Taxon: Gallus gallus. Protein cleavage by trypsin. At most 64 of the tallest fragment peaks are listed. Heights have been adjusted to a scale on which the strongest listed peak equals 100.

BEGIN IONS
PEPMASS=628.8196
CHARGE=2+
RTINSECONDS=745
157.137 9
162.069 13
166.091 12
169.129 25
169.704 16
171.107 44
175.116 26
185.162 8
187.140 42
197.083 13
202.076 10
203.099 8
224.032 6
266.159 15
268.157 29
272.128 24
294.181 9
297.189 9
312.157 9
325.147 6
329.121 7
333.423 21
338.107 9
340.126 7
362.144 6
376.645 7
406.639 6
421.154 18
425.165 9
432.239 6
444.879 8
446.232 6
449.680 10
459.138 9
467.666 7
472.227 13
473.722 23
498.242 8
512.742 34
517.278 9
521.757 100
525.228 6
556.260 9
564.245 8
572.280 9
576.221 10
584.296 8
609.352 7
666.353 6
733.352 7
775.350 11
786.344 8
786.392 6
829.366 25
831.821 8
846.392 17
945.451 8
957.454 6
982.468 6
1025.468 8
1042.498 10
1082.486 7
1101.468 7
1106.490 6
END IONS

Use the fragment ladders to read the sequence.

Precursor m/z = 628.8196, charge = 2+, neutral mass = 1255.625 Da.

The y series is read from the C-terminus and starts from water plus a proton (19.018):
y1 175.116: +156.098 = R
y3 446.232: +271.116 = possibly D + R (order not shown)
y4 517.278: +71.046 = A
y6 775.350: +258.072 = tentatively E + E
y7 846.392: +71.042 = A
y8 945.451: +99.059 = V
y9 1042.498: +97.047 = P
The last y ion falls 214.13 short of MH+, which corresponds to possibly L/I + T (order not shown)

Putting the steps together: {214.13}PVA{258.072}A{271.116}R. This is not a full sequence.

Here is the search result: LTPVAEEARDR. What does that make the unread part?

The gap of 214.13 is LT, calculated 214.132.
The gap of 258.072 is EE, calculated 258.085.
The gap of 271.116 is RD, calculated 271.128.
Total: 1255.652 Da calculated, 1255.625 Da from the precursor.

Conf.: high, 99%
Fragment ions: y9^2 521.76 | a2 187.14 | y9-H2O^2 512.74 | int(PVA) 268.16 | y1 175.12 | y7-NH3 829.37 | y2-H2O 272.13 | y7 846.39 | y6 775.35 | y9 1042.50 | y4 517.28 | b3-H2O 294.18 | y10^2 572.28 | y8 945.45 | y9-NH3 1025.47 | y3 446.23